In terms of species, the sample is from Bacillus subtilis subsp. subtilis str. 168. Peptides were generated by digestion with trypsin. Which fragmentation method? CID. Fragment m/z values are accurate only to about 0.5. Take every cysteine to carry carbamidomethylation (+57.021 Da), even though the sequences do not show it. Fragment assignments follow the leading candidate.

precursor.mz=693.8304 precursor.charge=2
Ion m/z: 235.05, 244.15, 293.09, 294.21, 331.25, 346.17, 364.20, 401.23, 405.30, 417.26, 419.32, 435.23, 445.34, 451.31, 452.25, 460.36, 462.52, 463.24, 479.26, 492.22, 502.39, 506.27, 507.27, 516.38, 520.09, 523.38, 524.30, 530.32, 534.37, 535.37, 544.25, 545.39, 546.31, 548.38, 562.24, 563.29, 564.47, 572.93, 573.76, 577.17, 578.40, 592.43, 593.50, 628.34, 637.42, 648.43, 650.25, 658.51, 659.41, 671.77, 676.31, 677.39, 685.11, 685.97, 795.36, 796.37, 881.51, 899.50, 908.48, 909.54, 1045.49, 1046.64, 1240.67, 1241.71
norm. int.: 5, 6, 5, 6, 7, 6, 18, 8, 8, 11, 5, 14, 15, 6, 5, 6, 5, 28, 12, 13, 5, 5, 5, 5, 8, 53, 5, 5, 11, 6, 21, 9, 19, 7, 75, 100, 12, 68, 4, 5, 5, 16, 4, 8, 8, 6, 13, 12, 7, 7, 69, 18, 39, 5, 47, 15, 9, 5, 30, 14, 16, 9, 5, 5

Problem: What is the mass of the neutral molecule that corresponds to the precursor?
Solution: 1385.646 Da, calculated as (m/z − 1.00728) × 2.

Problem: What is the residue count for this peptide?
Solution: Residue count: 11.

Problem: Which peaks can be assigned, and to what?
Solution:
* 506.27 = y4
* 795.36 = y6 +CE
* 908.48 = y7 +I
* 1045.49 = y8 +H
* 523.38 = y8^2+
* 572.93 = y9^2+ +V
* 637.42 = y10^2+ +E
* 479.26 = b4
* 592.43 = b5 +I
* 881.51 = b7 +CE
* 1240.67 = b10 +QCA
* 451.31 = a4
* 685.11 = precursor-H2O^2+
* 593.50 = b5 isotope
* 796.37 = y6 isotope
* 909.54 = y7 isotope
* 1046.64 = y8 isotope

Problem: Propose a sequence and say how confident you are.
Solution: IEVHICEQCAK [very strong]

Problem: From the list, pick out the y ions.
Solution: y4, y6, y7, y8, y9 and y10.

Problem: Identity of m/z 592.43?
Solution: m/z 592.43 represents b5, namely the first 5 residues (IEVHI), charge 1+.

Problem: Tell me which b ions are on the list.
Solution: b4, b5, b7 and b10.

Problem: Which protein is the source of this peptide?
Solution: Protein-arginine kinase activator protein (mcsA, P37569), residues 24 to 34.